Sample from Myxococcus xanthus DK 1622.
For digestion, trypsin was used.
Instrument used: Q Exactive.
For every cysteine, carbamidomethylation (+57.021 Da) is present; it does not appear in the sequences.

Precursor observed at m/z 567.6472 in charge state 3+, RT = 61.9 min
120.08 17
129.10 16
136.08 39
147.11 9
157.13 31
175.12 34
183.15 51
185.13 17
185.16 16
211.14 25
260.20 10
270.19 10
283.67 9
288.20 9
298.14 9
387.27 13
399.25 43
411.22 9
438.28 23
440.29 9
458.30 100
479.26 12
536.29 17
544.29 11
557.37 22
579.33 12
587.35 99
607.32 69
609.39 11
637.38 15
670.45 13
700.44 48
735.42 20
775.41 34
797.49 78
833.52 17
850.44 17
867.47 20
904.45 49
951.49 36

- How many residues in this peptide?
  Length: 16 residues.

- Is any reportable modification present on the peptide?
  No.

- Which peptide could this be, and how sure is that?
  {"VIEHGAPAEPLEAVLR": "very strong"}

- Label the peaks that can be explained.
  587.35 (y5+), 797.49 (y7+), 607.32 (b6+), 183.15 (internal PL-CO), 904.45 (b9+), 700.44 (y6+), 399.25 (y7++), 775.41 (b8+), 175.12 (y1+), 211.14 (internal PL), 536.29 (b5+), 185.16 (a2+), 387.27 (y3+), 579.33 (a6+), 479.26 (b4+), 270.19 (y2-H2O+), 288.20 (y2+), 298.14 (internal PAE), 411.22 (internal AEPL)

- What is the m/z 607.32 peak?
  Ion b6+ is the peak at m/z 607.32: the first 6 residues (VIEHGA), charge 1+.

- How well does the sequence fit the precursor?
  The expected m/z is 567.6492, making the error -3.5 ppm.

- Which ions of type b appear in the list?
  b4, b5, b6, b8 and b9.